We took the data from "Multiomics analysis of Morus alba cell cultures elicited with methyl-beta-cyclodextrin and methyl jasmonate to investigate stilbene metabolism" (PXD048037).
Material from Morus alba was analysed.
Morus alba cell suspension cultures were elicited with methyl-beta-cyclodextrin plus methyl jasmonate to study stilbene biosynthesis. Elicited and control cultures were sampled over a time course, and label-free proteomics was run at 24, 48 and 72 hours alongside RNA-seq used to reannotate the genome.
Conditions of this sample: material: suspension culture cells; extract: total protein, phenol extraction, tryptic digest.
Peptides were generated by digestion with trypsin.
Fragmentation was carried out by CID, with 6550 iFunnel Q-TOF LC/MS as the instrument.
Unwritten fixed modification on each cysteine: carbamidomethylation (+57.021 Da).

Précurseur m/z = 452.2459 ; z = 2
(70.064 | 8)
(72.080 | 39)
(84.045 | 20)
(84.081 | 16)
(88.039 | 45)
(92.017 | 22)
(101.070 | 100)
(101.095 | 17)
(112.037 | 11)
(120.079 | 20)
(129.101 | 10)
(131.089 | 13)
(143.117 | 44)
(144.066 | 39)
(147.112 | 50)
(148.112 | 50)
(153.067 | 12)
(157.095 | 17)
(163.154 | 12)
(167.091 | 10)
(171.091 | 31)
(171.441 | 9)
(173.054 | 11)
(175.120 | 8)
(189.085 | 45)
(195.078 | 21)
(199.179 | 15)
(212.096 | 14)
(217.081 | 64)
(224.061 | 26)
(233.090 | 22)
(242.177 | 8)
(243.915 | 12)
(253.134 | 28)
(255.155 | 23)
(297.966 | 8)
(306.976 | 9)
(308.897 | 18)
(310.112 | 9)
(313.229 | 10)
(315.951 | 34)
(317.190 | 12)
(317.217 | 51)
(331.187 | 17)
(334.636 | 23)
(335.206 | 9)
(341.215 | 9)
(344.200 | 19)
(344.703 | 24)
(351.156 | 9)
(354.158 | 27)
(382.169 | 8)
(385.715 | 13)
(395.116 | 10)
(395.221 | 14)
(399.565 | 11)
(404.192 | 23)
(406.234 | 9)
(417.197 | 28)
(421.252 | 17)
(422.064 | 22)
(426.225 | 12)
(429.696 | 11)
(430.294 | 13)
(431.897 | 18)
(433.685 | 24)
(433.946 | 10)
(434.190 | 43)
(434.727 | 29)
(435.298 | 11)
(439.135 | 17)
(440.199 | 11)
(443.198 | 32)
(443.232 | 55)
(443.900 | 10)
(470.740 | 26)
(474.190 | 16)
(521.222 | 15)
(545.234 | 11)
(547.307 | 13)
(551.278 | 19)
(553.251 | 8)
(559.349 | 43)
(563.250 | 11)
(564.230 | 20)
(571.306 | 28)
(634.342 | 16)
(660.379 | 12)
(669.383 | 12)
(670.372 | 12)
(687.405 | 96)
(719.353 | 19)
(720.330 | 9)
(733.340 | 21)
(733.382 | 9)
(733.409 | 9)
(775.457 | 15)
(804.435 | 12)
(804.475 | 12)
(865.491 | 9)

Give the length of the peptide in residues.
The peptide is 8 residues long.

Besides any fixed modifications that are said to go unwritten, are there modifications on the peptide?
No reportable modification.

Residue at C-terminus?
Lysine, symbol K.

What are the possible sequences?
  DTQEIGLK [0.90]

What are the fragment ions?
101.070 (immonium Q), 687.405 (y6), 217.081 (b2), 443.232 (precursor-H2O++), 317.217 (y3), 147.112 (y1), 189.085 (a2), 88.039 (a1), 559.349 (y5), 84.045 (immonium E-H2O), 344.200 (y6++), 474.190 (b4), 84.081 (immonium K-NH3), 670.372 (y6-NH3), 669.383 (y6-H2O), 129.101 (y1-H2O), 335.206 (y6-H2O++)

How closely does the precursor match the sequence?
The error is +7.0 ppm relative to the theoretical m/z of 452.2427.